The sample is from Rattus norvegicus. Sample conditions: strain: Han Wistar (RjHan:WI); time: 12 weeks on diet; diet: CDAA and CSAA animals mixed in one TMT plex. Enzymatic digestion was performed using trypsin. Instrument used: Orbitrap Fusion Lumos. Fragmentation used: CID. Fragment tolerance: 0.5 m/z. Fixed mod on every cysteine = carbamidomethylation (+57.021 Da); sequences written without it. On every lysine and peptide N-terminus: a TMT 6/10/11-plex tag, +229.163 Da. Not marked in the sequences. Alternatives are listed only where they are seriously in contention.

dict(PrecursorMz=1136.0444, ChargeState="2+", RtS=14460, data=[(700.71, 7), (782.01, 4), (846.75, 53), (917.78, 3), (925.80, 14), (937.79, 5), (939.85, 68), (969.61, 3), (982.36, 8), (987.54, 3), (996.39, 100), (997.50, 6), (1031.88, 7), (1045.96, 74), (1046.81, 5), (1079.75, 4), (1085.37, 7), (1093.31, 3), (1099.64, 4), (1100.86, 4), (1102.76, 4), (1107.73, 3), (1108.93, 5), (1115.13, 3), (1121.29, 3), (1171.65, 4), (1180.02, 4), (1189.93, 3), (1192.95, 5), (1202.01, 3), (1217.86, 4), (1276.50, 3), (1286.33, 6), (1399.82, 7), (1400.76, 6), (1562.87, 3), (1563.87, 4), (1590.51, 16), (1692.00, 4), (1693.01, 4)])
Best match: HDTLCISDEVYEWLVY (99%)
Calculated monoisotopic mass: 2270.0768 Da
Intensity explained: 67%
Bond coverage: 8 of 15
Measured neutral mass: 2270.074 Da
Assigned peaks:
- 846.75: b12++
- 939.85: b13++
- 969.61: b6
- 996.39: b14++
- 1045.96: b15++
- 1171.65: b8
- 1399.82: b10
- 1400.76: b10 13C
- 1562.87: b11